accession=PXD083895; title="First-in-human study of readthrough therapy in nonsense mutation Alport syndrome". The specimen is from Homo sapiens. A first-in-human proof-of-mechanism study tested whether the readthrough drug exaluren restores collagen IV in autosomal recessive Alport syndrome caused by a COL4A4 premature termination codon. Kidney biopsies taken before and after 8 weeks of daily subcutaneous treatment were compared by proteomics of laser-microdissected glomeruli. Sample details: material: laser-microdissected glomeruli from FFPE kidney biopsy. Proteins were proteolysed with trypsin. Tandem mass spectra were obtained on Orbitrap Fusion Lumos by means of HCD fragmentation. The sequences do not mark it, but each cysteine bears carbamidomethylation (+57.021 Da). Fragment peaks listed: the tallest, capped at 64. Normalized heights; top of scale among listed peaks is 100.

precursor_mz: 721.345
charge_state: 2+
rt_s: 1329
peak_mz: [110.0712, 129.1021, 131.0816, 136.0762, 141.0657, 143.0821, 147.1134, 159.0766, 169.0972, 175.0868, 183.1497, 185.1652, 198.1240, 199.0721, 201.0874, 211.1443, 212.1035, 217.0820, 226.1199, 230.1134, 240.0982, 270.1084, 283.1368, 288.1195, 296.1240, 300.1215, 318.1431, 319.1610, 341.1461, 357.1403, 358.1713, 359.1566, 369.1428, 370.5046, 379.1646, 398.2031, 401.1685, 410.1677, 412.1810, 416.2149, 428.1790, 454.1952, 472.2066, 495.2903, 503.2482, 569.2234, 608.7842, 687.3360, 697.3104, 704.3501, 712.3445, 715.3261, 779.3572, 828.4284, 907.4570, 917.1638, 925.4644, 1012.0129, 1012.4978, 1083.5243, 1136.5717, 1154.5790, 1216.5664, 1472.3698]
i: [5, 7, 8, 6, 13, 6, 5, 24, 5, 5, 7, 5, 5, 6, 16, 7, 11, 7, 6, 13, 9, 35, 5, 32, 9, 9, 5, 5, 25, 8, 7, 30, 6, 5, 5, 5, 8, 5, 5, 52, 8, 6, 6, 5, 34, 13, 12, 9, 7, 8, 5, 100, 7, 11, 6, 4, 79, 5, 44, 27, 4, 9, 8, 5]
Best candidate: ASEAASPLPDSPGDK (0.99)
Modified residues: none; Molecular formula: C60H96N16O25; Calculated monoisotopic mass: 1440.6733 Da; Intensity explained: 78%; Cleavages seen: 10 of 14; Species: Homo sapiens; Precursor neutral mass: 1440.675 Da; Order not shown by the fragments: A1-S2, P7-L8, P9-D10, G13-D14
Peak annotations:
129.1021 → y1-H2O
131.0816 → a2
141.0657 → b2-H2O
143.0821 → int. AA
147.1134 → y1
159.0766 → b2
183.1497 → int. PL-CO
199.0721 → int. SE-H2O
201.0874 → int. EA
211.1443 → int. PL
212.1035 → int. AAS-H2O
217.0820 → int. SE
230.1134 → int. AAS
270.1084 → b3-H2O
288.1195 → b3
300.1215 → int. PDS
319.1610 → y3
341.1461 → b4-H2O
357.1403 → int. DSPG
358.1713 → y7(2+)
359.1566 → b4
398.2031 → y4-H2O
412.1810 → b5-H2O
416.2149 → y4
454.1952 → int. PDSPG
503.2482 → y5
569.2234 → int. PDSPGD
697.3104 → y7-H2O
712.3445 → parent-H2O(2+)
715.3261 → y7
907.4570 → y9-H2O
925.4644 → y9
1012.4978 → y10
1083.5243 → y11
1154.5790 → y12